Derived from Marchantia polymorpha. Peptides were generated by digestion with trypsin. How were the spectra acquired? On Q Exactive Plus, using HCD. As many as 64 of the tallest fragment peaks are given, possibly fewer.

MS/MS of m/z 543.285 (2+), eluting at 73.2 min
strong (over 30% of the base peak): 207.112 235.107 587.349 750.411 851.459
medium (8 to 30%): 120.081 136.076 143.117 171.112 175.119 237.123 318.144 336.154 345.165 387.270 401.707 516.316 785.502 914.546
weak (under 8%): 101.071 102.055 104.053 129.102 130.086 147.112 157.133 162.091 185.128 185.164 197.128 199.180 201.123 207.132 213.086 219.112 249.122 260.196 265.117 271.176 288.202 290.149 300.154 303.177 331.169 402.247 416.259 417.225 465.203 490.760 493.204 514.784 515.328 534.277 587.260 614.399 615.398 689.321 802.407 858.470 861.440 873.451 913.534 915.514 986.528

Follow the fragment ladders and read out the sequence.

With a charge of 2+, the precursor at m/z 543.285 amounts to 1084.555 Da as a neutral molecule.

y series, read from the C-terminus, starting from water plus a proton (19.018):
y1 175.119: +156.101 = R
y2 288.202: +113.083 = L/I
y3 387.270: +99.068 = V
y4 516.316: +129.046 = E
y5 587.349: +71.033 = A
y6 750.411: +163.062 = Y
y7 851.459: +101.048 = T
The gap from the last y ion to the whole peptide (MH+) is 234.10, which corresponds to a gap consistent with A + Y, or F + S, or H + P

b ions read from the N-terminal end; the starting point is a proton (1.007):
b2 235.107: +234.100 = a gap consistent with A + Y, or F + S, or H + P
b3 336.154: +101.047 = T

These steps get as far as [234.100]TYAEVLR, leaving the gaps open. Mass does not tell L from I, so L stands for either.

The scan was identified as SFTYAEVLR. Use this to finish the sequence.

- SF: calculated 234.100, observed 234.100
The whole peptide comes to 1084.555 Da, against 1084.555 measured.

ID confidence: 0.99
Fragment matches:
Imm-E 102.055
Imm-F 120.081
Imm-Y 136.076
y1 175.119
a2 207.112
b2 235.107
internal TY-CO 237.123
internal FT 249.122
internal TY 265.117
y2-NH3 271.176
y2 288.202
b3-H2O 318.144
b3 336.154
y3 387.270
y7-H2O++ 417.225
y8-H2O++ 490.760
y4 516.316
precursor-H2O++ 534.277
y5 587.349
y6 750.411
y7 851.459
Likely also present: AVEGLVLVGAR (2+, m/z 542.33): b2 171.112, b3 300.154, y3 303.177, y4 402.247, y5 515.328, y6 614.399